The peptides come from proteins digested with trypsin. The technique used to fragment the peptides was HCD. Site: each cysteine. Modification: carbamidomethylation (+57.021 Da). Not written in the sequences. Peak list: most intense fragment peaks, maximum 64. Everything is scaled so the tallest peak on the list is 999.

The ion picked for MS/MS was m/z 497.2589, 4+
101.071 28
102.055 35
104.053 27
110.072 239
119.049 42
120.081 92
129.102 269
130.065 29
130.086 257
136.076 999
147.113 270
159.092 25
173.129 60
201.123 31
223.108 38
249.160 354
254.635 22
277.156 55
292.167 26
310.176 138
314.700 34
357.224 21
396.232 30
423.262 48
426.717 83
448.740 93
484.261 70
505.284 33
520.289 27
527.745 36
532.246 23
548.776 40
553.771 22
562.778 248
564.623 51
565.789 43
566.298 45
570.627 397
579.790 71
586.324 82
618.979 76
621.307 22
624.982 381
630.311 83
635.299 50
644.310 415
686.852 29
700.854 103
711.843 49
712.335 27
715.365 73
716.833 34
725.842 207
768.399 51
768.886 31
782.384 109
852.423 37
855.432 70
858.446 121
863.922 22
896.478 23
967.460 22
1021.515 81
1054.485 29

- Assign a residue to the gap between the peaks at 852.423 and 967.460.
  A residue mass of 115.027, that of aspartate (D), matches the observed gap of 115.037.

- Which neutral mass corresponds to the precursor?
  Subtract 1.00728 from the m/z and multiply the result by 4: 1985.006 Da.

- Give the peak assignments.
  immonium E 102.06; immonium H 110.07; y1-18 129.10; y1-17 130.09; immonium Y 136.08; y1 147.11; immonium W 159.09; internal-SL-28 173.13; internal-SL 201.12; a2 249.16; b2 277.16; y2-18 292.17; y2 310.18; internal-SLR 357.22; y3 423.26; y6^2+ 426.72; internal-YSLR 520.29; y8^2+ 527.75; y13^3+ 570.63; y4 586.32; y14^3+ 624.98; b11^2+ 700.85; y5 715.37; b12^2+ 782.38; y6 852.42; y13^2+ 855.43; y7 967.46; y8 1054.49

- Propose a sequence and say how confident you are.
  LYSLRWISDHEYLYK (confidence 99%)

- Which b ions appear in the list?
  b2, b11 and b12.

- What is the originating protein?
  Dipeptidyl peptidase 4 (DPP4, P27487), residues 57 to 71.

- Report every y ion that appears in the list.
  y1, y2, y3, y4, y5, y6, y7, y8, y13 and y14.

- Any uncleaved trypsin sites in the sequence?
  The count is 1, after R5.